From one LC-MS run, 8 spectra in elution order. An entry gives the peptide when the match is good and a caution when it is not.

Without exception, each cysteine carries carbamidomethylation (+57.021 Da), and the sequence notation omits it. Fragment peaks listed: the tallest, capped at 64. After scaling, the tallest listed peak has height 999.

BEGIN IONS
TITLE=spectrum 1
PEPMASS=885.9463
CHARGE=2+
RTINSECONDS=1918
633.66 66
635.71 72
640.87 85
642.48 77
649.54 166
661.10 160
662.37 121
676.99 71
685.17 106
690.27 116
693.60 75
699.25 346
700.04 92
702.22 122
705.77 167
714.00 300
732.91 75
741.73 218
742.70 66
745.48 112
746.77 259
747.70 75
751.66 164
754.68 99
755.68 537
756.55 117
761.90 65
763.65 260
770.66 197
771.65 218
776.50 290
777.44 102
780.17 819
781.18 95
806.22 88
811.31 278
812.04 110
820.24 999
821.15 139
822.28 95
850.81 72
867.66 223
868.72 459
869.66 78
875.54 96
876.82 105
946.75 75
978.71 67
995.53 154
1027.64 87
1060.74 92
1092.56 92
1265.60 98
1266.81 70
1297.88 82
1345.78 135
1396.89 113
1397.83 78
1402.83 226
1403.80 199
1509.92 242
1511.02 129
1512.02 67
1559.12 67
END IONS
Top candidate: VIGVGGGGNNAVNRMIEN
Confidence in the match: 99%
Modifications: none | Molecular formula: C72H123N25O25S | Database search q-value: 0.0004 | Organism: Bacillus subtilis | Observed mass: 1769.878 Da
Ions assigned: 662.37 y5; 699.25 b15(2+); 702.22 y14(2+); 751.66 y15(2+); 755.68 b16(2+); 776.50 y6; 777.44 y6+i; 780.17 y16(2+); 820.24 b17(2+); 875.54 y7; 946.75 y8; 978.71 b12-NH3; 995.53 b12; 1060.74 y9; 1092.56 b13-NH3; 1345.78 y13; 1396.89 b15; 1397.83 b15+i; 1402.83 y14; 1403.80 y14+i; 1509.92 b16; 1511.02 b16+i

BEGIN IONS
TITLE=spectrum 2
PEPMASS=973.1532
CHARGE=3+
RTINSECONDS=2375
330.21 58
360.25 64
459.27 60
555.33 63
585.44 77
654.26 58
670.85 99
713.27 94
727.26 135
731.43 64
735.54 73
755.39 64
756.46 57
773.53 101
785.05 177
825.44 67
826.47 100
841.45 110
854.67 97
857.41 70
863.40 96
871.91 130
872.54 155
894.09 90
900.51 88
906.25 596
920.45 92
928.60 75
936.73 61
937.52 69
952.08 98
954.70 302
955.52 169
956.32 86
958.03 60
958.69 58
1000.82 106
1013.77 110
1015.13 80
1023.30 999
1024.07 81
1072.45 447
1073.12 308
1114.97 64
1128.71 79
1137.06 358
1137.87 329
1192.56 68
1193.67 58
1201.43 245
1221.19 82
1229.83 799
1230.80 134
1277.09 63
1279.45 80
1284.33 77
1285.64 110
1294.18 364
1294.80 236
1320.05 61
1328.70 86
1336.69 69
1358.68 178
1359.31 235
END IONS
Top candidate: SLEEGQEVSFEIVEGNRGPQASN(+0.98)VVKL selected as M+1
Confidence in the match: 70%
Lower-ranked matches: SLEEGQEVSFEIVEGN(+0.98)RGPQASNVVKL selected as M+1 (10%); other (20%)
Observed mass: 2916.438 Da (M+1 peak)
Ions assigned, taking the likeliest candidate: 330.21 b3; 459.27 b4; 585.44 y11(2+); 670.85 y13(2+); 731.43 y7; 735.54 y14(2+); 755.39 b7-H2O; 773.53 b7; 785.05 y15(2+); 841.45 y16(2+) or y8-H2O; 854.67 b8-H2O; 863.40 y24(3+); 872.54 b8; 906.25 y17(2+); 1013.77 y10; 1023.30 y19(2+); 1072.45 y20(2+); 1137.06 y21(2+); 1201.43 y22(2+); 1229.83 y23(2+); 1294.18 y24(2+); 1358.68 y25(2+)

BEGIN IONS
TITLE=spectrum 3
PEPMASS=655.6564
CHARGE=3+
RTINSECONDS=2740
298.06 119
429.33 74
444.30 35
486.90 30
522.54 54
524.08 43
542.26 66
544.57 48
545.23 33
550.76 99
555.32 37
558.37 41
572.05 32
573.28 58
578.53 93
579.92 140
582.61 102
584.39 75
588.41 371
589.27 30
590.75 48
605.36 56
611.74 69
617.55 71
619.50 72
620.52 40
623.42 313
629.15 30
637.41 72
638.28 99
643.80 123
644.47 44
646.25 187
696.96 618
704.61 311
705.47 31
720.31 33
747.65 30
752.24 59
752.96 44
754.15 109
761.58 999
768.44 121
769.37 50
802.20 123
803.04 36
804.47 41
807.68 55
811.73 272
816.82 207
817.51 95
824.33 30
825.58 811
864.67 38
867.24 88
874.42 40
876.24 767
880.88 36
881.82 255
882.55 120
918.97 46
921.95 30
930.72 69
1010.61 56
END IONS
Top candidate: DSLQEFSN(+0.98)ANRLDLVDK
Confidence in the match: 60%
Lower-ranked matches: DSLQEFSNAN(+0.98)RLDLVDK (35%)
Positional isomers that this scan does not fully resolve.
Organism: Bacillus subtilis | Observed mass: 1963.947 Da
Ions assigned, taking the likeliest candidate: 298.06 b3-H2O; 444.30 b4; 486.90 y8(2+); 522.54 y9(2+); 550.76 y14(3+); 555.32 b5-H2O; 573.28 b5; 579.92 y10(2+); 588.41 y15(3+); 623.42 y11(2+); 696.96 y12(2+); 720.31 b6; 761.58 y13(2+); 825.58 y14(2+); 881.82 y15(2+)

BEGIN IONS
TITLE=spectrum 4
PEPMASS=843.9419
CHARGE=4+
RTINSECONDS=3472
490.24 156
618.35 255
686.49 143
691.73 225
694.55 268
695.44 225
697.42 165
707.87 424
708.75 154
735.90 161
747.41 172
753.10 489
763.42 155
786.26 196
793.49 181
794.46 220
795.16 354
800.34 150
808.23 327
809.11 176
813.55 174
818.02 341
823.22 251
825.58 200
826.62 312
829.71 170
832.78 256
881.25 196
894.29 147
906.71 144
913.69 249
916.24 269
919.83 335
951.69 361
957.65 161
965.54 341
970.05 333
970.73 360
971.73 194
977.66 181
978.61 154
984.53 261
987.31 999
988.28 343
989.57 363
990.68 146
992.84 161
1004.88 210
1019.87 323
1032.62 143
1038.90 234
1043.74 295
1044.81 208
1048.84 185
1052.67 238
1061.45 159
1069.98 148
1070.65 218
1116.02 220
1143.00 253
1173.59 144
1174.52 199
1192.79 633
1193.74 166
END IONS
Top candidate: SLRQIVTATGDGSIAAQSVQHYVEELQETLK selected as M+1
Confidence in the match: 40%
Lower-ranked matches: SLRQIVTATGDGSIAAQ(+0.98)SVQHYVEELQETLK (25%); SLRQIVTATGDGSIAAQSVQ(+0.98)HYVEELQETLK (20%); other (15%)
Organism: Bacillus subtilis | Observed mass: 3371.738 Da (M+1 peak)
Ions assigned, taking the likeliest candidate: 490.24 y4; 618.35 y5; 697.42 b6; 707.87 b21(3+); 735.90 b15(2+); 916.24 y15(2+); 951.69 y16(2+); 970.73 b9; 971.73 b9+i; 987.31 y17(2+); 989.57 y8; 990.68 y8+i; 992.84 b20(2+); 1043.74 y18(2+); 1061.45 b21(2+); 1116.02 y20(2+); 1143.00 b22(2+)

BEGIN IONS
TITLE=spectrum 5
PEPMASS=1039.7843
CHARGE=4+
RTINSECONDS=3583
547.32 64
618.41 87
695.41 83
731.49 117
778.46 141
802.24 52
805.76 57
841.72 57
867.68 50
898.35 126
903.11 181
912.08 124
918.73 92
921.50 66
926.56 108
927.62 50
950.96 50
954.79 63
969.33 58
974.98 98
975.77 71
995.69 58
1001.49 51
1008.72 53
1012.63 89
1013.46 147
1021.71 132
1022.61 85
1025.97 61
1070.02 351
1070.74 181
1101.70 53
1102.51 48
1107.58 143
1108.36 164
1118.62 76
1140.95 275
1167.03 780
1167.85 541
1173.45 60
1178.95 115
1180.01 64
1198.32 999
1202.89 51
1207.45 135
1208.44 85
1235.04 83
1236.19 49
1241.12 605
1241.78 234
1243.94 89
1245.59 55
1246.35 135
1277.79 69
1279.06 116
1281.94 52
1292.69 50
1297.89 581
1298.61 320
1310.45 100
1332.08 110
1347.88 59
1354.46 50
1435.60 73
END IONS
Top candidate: YTGLEGDVLGIDRFGASAPGETIINEYGFSVPNVVN(+0.98)RVK selected as M+1
Confidence in the match: 45%
Lower-ranked matches: YTGLEGDVLGIDRFGASAPGETIINEYGFSVPN(+0.98)VVNRVK selected as M+1 (40%); other (15%)
Organism: Bacillus subtilis | Observed mass: 4155.108 Da (M+1 peak)
Ions assigned, taking the likeliest candidate: 695.41 b13(2+); 778.46 y21(3+); 802.24 y22(3+); 912.08 b18(2+); 918.73 y16(2+); 926.56 y8; 927.62 y8+i; 974.98 y17(2+) or y27(3+); 1013.46 y28(3+); 1070.02 y30(3+); 1140.95 y32(3+); 1167.03 y21(2+); 1178.95 y33(3+); 1198.32 y34(3+); 1202.89 y22(2+); 1241.12 y35(3+); 1241.78 y11-H2O; 1246.35 y23(2+); 1281.94 y24(2+); 1297.89 y37(3+); 1310.45 y25(2+)

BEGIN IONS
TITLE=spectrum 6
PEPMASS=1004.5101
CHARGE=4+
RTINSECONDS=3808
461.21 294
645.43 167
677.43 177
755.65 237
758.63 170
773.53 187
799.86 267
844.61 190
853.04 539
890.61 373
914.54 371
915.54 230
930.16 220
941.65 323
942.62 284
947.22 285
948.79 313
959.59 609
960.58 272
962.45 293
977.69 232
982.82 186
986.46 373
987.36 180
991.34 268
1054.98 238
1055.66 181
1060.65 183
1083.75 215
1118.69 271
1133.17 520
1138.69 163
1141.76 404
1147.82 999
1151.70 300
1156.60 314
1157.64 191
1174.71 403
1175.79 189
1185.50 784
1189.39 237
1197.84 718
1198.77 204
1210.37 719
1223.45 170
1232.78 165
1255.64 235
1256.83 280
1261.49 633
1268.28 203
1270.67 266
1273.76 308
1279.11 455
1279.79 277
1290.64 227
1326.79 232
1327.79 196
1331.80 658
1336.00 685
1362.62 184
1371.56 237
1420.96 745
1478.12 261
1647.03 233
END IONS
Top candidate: VIGVGGGGNNAVNR(+0.98)MIENEVQGVEYIAVNTDAQALNLSK
Confidence in the match: 35%
Lower-ranked matches: VIGVGGGGNNAVNRMIENEVQGVEYIAVNTDAQALNLSK selected as M+1 (10%); VIGVGGGGNNAVNRMIEN(+0.98)EVQGVEYIAVNTDAQALNLSK (10%); VIGVGGGGNNAVN(+0.98)RMIENEVQGVEYIAVNTDAQALNLSK (10%); other (35%)
Observed mass: 4014.011 Da
Ions assigned, taking the likeliest candidate: 461.21 y4; 645.43 y6; 773.53 y7; 844.61 y8; 959.59 y9; 960.58 y9+i; 977.69 b12-H2O; 982.82 b20-H2O(2+); 1055.66 b21(2+); 1060.65 y10; 1174.71 y11; 1175.79 y11+i; 1255.64 y12-H2O; 1270.67 b25-H2O(2+); 1273.76 y12; 1279.79 b25(2+); 1326.79 y13-H2O; 1327.79 y13-H2O+i; 1336.00 b26(2+); 1371.56 b27(2+); 1478.12 b29(2+)

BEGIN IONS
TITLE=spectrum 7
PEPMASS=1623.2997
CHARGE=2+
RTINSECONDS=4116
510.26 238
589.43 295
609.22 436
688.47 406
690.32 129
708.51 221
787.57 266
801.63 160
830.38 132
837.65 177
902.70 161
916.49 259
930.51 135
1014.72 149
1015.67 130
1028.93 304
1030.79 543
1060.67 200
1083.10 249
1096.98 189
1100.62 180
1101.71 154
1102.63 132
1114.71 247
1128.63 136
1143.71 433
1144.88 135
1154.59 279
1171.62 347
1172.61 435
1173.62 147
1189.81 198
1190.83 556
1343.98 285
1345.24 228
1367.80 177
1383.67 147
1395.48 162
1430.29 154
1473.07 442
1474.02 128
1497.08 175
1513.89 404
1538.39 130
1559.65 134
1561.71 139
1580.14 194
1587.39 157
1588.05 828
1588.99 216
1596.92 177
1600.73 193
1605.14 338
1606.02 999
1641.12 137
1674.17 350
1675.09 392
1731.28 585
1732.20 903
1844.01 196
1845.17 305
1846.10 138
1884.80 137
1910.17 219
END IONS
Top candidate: GLNTAVGDEGGFAPNLGSN(+0.98)EEALQTIVEAIEK selected as M+1
Confidence in the match: 80%
Lower-ranked matches: other (20%)
Observed mass: 3244.585 Da (M+1 peak)
Ions assigned: 589.43 y5; 688.47 y6; 801.63 y7; 902.70 y8; 1028.93 y19(2+); 1030.79 y9; 1100.62 b12-H2O; 1143.71 y10; 1144.88 y10+i; 1189.81 b13; 1343.98 y12; 1473.07 y13; 1474.02 y13+i; 1513.89 b16; 1588.05 y14; 1588.99 y14+i; 1675.09 y15; 1732.20 y16; 1845.17 y17; 1846.10 y17+i

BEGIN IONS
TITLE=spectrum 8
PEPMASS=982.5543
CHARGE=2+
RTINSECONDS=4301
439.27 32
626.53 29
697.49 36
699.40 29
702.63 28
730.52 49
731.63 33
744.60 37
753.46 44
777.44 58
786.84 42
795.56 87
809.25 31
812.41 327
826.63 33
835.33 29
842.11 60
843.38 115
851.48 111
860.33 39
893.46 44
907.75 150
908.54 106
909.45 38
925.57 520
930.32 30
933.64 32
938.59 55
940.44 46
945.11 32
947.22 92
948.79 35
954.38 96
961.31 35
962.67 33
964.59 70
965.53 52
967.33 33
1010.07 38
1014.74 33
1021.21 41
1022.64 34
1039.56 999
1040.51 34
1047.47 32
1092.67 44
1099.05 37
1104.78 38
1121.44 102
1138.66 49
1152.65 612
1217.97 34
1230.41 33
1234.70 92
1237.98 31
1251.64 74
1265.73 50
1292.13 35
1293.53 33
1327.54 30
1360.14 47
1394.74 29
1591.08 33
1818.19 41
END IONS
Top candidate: ITNIQEILPVLEQVVQQ
Confidence in the match: 99%
Modifications: none | Molecular formula: C88H150N22O28 | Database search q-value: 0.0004 | Observed mass: 1963.094 Da
Ions assigned: 699.40 b6; 795.56 b7-NH3; 812.41 b7; 843.38 y7; 925.57 b8; 1022.64 b9; 1039.56 y9; 1040.51 y9+i; 1152.65 y10; 1234.70 b11; 1265.73 y11; 1394.74 y12

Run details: Sampled organism(s): Bacillus subtilis subsp. subtilis str. 168. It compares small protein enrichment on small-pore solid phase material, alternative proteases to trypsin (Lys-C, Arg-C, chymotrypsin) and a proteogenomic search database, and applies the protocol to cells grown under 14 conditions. Experimental condition: strain: 168 trp+; material: cells (intracellular proteins); extract: Lys-C digest; method: LTQ Orbitrap Elite, CID. The digestion used trypsin. Fragmentation method: CID. The fragment scans are low resolution (about ±0.5 m/z).